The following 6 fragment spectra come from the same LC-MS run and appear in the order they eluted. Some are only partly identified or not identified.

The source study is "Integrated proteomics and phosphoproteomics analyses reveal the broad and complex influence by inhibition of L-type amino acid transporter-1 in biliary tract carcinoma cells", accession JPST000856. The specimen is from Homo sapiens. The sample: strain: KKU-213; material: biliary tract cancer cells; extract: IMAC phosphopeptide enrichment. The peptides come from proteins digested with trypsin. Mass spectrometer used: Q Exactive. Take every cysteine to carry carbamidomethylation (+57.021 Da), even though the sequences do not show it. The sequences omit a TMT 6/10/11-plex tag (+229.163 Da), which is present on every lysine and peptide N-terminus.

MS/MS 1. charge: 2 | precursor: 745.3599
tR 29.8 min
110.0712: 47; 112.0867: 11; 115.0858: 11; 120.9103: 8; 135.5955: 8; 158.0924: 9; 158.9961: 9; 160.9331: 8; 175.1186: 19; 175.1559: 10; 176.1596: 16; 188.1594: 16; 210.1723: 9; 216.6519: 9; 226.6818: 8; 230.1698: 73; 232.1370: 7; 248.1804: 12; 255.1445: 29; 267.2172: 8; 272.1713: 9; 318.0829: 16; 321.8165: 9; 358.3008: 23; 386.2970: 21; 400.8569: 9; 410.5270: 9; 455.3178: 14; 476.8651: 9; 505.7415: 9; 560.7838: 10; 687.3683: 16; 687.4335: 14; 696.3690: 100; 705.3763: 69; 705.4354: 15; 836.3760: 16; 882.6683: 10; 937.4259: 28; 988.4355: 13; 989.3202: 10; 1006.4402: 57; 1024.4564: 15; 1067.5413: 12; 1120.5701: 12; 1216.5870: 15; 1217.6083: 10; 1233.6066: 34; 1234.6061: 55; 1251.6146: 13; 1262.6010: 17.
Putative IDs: unassigned

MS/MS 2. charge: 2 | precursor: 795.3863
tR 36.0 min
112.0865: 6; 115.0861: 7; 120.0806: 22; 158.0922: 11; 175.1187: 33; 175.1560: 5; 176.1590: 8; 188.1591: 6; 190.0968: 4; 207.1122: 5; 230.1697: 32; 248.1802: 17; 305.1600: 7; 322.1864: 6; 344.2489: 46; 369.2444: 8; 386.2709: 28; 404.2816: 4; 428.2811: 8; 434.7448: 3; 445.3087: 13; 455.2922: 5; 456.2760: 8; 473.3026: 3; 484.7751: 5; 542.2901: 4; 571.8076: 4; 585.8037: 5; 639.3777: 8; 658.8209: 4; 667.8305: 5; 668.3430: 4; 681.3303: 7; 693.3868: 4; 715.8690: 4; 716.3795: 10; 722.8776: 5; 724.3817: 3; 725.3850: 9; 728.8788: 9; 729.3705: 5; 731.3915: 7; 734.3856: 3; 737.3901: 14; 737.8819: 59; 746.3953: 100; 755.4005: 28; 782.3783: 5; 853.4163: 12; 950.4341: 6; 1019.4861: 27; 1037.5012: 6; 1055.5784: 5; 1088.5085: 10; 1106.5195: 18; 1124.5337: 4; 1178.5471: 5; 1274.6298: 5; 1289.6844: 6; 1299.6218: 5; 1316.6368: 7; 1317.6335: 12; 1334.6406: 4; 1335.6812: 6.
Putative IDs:
#1 RSPS[Phospho]ATGQSSFR: 0.85
#2 RS[Phospho]PSATGQSSFR: 0.10
PTMs: phosphorylation on S4; Theoretical neutral mass: 1588.7562 Da; Organism: Homo sapiens
Peak identities for the leading candidate:
imm(R-NH3) 112.0865
imm(F) 120.0806
y1-NH3 158.0922
y1 175.1187
intact tag 230.1697
y2-NH3 305.1600
y2 322.1864
b1 386.2709
b7-H3PO4++ 434.7448
a2 445.3087
b2-H2O 455.2922
b2-NH3 456.2760
b2 473.3026
b9-H3PO4++ 542.2901
b10-H3PO4++ 585.8037
b4-H3PO4 639.3777
y6 681.3303
precursor-H3PO4++ 746.3953
y7 782.3783
y8 853.4163
y10-H3PO4 1019.4861
y11-H3PO4 1106.5195

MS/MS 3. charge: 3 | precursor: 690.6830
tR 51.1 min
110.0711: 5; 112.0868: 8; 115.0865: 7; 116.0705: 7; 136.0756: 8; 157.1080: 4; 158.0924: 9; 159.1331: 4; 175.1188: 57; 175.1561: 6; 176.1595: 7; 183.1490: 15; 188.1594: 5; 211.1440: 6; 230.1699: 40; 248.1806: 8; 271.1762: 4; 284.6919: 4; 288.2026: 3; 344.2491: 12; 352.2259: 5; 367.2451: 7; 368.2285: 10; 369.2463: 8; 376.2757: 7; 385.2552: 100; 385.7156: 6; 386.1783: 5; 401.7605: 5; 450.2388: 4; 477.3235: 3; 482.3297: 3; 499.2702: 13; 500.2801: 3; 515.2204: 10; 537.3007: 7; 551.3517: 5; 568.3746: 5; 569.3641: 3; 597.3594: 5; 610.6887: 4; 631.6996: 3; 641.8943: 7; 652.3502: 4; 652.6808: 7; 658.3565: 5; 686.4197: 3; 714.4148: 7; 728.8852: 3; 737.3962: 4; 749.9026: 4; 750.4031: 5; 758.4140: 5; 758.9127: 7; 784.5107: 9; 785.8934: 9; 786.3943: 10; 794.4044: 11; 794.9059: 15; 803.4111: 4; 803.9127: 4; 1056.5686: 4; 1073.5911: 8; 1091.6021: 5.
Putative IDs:
#1 RIS[Phospho]YVQDENRDPIR: 0.99
PTMs: phosphorylation on S3; Theoretical neutral mass: 2069.0258 Da; Organism: Homo sapiens
Peak identities:
imm(R-NH3) 112.0868
imm(Y) 136.0756
y1-H2O 157.1080
y1-NH3 158.0924
y1 175.1188
internal PI-CO 183.1490
internal PI 211.1440
intact tag 230.1699
y2-NH3 271.1762
b3-H3PO4++ 284.6919
y2 288.2026
y3-H2O 367.2451
y3-NH3 368.2285
y3 385.2552
y6++ 385.7156
internal NRD 386.1783
y7++ 450.2388
b2-NH3 482.3297
y4 500.2801
internal DENR 515.2204
b7-H3PO4++ 537.3007
b3-H3PO4 568.3746
b11-H3PO4++ 794.4044
b11-H3PO4++ isotope 794.9059
b7-H3PO4 1073.5911

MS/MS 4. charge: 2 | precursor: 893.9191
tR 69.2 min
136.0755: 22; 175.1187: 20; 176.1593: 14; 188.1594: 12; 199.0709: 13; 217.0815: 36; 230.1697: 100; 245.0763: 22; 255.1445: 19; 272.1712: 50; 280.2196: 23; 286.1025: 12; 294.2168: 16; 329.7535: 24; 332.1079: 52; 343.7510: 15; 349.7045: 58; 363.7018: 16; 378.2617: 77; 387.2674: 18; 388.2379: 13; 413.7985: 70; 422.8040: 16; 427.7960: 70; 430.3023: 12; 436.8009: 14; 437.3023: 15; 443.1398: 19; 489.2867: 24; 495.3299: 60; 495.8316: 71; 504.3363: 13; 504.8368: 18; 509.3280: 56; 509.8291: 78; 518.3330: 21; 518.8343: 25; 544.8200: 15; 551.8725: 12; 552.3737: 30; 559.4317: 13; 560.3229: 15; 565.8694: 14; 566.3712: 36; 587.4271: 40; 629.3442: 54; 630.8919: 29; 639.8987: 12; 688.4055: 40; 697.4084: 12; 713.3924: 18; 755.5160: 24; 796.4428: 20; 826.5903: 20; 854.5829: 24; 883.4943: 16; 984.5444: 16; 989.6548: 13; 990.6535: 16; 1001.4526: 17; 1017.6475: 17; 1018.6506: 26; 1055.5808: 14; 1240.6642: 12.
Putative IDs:
#1 KVS[Phospho]VYLEDT[Phospho]D: 0.99
PTMs: phosphorylation on S3 and phosphorylation on T9; Theoretical neutral mass: 1785.8245 Da; Organism: Homo sapiens
Peak identities:
imm(Y) 136.0755
y2-H3PO4 217.0815
intact tag 230.1697
y3-H3PO4 332.1079
b5-H3PO4++ 509.3280
a1 559.4317
b6-H3PO4++ 565.8694
b1 587.4271
b3-H3PO4 755.5160
b4-H3PO4 854.5829
b5-H3PO4 1017.6475

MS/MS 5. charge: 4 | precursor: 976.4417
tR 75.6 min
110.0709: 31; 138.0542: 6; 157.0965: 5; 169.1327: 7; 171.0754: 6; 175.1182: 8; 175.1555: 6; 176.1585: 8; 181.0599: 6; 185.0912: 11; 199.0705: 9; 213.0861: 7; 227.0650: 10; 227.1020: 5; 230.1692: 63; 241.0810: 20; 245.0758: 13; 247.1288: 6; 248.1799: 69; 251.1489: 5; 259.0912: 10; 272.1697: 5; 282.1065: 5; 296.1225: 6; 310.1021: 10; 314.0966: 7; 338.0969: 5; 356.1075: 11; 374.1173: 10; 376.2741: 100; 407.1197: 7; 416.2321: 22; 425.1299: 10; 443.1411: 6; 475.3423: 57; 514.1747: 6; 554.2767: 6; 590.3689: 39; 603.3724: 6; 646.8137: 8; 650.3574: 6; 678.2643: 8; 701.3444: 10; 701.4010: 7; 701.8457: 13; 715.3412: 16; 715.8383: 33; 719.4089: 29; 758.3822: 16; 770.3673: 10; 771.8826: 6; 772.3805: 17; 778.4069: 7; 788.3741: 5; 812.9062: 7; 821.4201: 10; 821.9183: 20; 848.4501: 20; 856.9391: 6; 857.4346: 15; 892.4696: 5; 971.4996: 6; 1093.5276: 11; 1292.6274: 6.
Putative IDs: unassigned

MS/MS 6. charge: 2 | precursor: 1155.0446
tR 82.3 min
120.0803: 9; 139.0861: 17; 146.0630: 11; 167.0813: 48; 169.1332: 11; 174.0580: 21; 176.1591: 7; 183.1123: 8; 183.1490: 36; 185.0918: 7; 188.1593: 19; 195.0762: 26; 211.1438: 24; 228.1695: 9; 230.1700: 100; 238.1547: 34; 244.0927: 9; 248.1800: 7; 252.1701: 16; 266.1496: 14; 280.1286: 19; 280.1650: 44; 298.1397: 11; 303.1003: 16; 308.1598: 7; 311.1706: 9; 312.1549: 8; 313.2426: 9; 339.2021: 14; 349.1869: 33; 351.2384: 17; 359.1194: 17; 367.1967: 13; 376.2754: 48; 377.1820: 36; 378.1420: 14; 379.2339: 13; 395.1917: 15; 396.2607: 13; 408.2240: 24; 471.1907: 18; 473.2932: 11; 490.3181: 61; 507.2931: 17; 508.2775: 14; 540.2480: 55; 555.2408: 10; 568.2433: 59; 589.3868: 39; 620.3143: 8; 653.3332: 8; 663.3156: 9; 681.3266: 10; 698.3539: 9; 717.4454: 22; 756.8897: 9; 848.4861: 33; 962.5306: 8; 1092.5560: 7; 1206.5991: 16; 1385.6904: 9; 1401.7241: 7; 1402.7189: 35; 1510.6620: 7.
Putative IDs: none found